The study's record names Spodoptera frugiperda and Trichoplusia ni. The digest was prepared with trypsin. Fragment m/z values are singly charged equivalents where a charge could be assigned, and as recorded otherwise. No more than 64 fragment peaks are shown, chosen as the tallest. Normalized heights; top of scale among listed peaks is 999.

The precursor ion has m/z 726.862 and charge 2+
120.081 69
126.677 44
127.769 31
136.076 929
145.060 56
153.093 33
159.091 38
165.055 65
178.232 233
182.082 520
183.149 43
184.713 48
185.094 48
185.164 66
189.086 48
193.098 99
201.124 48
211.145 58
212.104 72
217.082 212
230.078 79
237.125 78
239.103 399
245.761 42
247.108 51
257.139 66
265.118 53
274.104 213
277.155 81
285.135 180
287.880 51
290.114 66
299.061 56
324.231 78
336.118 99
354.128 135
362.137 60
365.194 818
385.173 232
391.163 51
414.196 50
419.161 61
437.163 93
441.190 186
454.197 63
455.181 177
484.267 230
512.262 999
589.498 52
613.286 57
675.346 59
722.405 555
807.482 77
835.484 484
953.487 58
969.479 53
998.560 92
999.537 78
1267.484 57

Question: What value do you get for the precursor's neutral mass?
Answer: 1451.709 Da [(m/z − 1.00728) × 2].

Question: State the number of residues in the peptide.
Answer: Its length is 12 residues.

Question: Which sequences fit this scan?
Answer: VQHFPIIYTDGY [confident]

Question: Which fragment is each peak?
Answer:
  120.081 imm F
  136.076 imm Y
  182.082 y1
  183.149 internal PI-CO
  189.086 internal TD-CO
  211.145 internal PI
  217.082 internal TD
  237.125 internal YT-CO
  239.103 y2
  247.108 internal YT-H2O
  257.139 internal HF-CO
  265.118 internal YT
  274.104 internal TDG
  277.155 internal IY
  285.135 internal HF
  324.231 internal PII
  336.118 y3-H2O
  354.128 y3
  365.194 b3
  437.163 y4-H2O
  455.181 y4
  484.267 a4
  512.262 b4
  722.405 b6
  835.484 b7